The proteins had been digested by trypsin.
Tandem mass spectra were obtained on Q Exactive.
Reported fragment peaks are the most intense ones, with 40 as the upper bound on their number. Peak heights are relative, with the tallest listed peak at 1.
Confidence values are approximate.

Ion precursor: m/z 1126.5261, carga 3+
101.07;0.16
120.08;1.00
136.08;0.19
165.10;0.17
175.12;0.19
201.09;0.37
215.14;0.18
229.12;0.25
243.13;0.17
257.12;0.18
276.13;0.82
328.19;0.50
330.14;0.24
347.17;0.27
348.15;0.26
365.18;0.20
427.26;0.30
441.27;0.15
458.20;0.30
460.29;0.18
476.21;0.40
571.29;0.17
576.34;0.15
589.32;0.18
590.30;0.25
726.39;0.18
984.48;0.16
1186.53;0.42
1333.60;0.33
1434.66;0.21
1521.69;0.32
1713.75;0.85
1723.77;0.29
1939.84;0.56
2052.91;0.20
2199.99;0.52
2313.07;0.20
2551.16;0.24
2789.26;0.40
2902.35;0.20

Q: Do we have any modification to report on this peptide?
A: The answer is no.

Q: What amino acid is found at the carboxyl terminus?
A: It is arginine (R).

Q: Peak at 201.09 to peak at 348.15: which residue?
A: The separation is 147.06, consistent with phenylalanine (F) at residue mass 147.07.

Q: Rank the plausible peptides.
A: EAFQLGYQQIFITDAMSTFSDEEHEATLR
Posterior probability: 99%
Runners-up: n/a

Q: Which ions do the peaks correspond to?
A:
101.07: imm Q
120.08: imm F
136.08: imm Y
175.12: y(1)
201.09: b(2)
215.14: int. IT
257.12: int. QQ
276.13: int. FQ
330.14: b(3)-H2O
347.17: int. AFQ
348.15: b(3)
458.20: b(4)-H2O
460.29: y(4)
476.21: b(4)
571.29: b(5)-H2O
726.39: y(6)
984.48: y(8)
1186.53: y(10)
1333.60: y(11)
1434.66: y(12)
1521.69: y(13)
1723.77: y(15)
1939.84: y(17)
2052.91: y(18)
2199.99: y(19)
2313.07: y(20)
2551.16: y(22)-H2O
2789.26: b(24)
2902.35: y(25)